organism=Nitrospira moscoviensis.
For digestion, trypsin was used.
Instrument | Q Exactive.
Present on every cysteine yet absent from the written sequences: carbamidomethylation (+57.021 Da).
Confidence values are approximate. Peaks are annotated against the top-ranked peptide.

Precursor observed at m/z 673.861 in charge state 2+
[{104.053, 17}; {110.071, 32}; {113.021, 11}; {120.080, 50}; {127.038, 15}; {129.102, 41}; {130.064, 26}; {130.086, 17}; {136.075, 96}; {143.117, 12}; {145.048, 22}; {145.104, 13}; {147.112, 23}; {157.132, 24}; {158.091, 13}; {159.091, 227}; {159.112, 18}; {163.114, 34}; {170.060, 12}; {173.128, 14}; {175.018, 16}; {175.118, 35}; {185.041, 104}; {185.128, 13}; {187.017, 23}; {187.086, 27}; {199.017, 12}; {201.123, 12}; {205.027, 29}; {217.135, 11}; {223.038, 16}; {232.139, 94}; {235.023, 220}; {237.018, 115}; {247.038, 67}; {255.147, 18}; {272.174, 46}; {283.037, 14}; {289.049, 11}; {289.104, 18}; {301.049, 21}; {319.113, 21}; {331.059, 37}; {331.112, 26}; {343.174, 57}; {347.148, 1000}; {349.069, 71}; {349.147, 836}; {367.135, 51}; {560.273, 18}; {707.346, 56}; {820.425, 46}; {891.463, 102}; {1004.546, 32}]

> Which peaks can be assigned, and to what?
120.080 (imm(F)); 129.102 (a2); 158.091 (y1-NH3); 159.091 (imm(W)); 175.118 (y1); 232.139 (y2); 343.174 (b3); 560.273 (y5); 707.346 (y6); 820.425 (y7); 891.463 (y8); 1004.546 (y9)

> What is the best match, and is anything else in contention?
GVWIALFNVDGR
How sure: near certain, 99%

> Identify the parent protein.
Putative Rieske-type ferredoxin (NITMOv2_1742, A0A0K2GC21), residues 32 to 43.

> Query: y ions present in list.
y1, y2, y5, y6, y7, y8 and y9.